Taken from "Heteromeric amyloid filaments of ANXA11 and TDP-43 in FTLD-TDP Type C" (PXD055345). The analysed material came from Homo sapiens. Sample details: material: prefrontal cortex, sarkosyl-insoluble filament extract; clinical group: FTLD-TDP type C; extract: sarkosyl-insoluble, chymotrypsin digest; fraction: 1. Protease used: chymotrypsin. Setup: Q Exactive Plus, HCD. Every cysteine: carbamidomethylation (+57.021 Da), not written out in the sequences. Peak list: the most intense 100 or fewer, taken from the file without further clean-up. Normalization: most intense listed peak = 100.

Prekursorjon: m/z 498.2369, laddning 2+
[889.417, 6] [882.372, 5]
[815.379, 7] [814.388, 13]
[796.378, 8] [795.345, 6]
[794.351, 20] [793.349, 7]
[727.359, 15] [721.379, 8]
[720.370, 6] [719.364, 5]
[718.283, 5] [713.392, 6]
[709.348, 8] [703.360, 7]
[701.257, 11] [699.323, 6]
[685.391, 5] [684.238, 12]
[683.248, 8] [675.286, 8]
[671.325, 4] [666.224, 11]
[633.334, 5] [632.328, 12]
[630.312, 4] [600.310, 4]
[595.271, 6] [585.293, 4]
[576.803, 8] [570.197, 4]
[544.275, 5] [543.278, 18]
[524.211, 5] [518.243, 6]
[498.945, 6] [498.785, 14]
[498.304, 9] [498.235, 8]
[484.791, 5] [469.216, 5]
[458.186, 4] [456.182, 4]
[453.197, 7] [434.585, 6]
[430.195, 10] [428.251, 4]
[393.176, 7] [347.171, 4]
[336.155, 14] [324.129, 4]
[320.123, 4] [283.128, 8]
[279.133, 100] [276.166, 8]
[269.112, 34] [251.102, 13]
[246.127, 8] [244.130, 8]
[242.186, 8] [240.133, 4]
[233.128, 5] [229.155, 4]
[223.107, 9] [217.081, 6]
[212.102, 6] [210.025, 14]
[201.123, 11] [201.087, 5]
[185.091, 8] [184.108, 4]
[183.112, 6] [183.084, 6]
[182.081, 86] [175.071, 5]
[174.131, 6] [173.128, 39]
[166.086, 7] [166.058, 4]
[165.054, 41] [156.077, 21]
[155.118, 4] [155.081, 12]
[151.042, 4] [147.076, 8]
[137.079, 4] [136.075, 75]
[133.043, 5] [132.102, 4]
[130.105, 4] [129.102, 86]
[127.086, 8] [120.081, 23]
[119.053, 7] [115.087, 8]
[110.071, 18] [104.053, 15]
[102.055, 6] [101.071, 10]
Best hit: IKADDPSSY
Certainty: very high, 99%
Calculated mass: 994.4607 Da; Share of listed intensity explained: 28%; Backbone bonds with an ion: 7 of 8; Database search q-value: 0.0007; Protein: Clathrin heavy chain 1 (CLTC, Q00610); Taxon: Homo sapiens; Neutral mass: 994.459 Da; Stretches of unproven order: P6-S7
Ions assigned: Imm-Y at 136.075, Imm-Y M+1 at 137.079, y1 at 182.081, y1 M+1 at 183.084, b2 at 242.186, y2-H2O at 251.102, y2 at 269.112, b4 at 428.251, int. KADD at 430.195, y4 at 453.197, precursor²⁺ at 498.235, b5 at 543.278, y6 at 683.248, b7-H2O at 709.348, b7 at 727.359, b8-H2O at 796.378, b8 at 814.388, y8 at 882.372